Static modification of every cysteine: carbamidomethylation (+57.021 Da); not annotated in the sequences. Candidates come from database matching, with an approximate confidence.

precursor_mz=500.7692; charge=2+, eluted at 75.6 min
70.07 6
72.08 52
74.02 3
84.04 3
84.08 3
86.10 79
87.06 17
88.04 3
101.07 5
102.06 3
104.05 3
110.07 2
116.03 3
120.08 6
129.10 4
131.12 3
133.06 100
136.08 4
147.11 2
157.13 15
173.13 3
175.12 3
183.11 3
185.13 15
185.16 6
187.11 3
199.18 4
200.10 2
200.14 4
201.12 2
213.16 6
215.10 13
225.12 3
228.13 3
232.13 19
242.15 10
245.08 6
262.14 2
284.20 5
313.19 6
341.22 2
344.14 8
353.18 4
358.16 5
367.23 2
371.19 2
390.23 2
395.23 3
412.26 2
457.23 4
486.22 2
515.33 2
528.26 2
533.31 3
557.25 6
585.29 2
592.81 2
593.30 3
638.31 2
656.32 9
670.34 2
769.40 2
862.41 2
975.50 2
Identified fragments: 133.06 = y1, 232.13 = y2, 215.10 = b2, 344.14 = b3, 457.23 = b4, 585.29 = b5, 656.32 = b6, 769.40 = b7, 116.03 = y1-NH3, 638.31 = b6-H2O, 187.11 = a2, 157.13 = internal AL-CO, 185.13 = internal AL, 185.16 = internal LV-CO, 200.10 = internal QA, 213.16 = internal LV, 242.15 = internal LQ, 245.08 = internal DE, 284.20 = internal ALV, 313.19 = internal LQA, 353.18 = internal ELQ-H2O, 358.16 = internal DEL, 371.19 = internal ELQ, 412.26 = internal QALV, 486.22 = internal DELQ, 72.08 = Imm-V, 84.04 = Imm-E-H2O, 86.10 = Imm-L/I, 87.06 = Imm-N, 88.04 = Imm-D, 101.07 = Imm-Q, 102.06 = Imm-E
Top candidate: VDELQALVN - 99%
PTMs: none
Elemental formula: C43H73N11O16
Monoisotopic mass: 999.5237 Da
Matched intensity: 81%
Backbone bonds with an ion: 7 of 8
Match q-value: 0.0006
Measured neutral mass: 999.524 Da
Peptide ends: one end was not made by the enzyme

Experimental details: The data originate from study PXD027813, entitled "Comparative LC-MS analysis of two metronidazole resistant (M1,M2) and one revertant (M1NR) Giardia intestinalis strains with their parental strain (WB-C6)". The analysed material came from Giardia lamblia ATCC 50803. Sample details: material: trophozoite cells; medium: TYI-S-33; strain: WB-C6; genotype: parental, metronidazole sensitive. The proteins had been digested by trypsin. Note that the data were acquired on Q Exactive Plus with HCD fragmentation.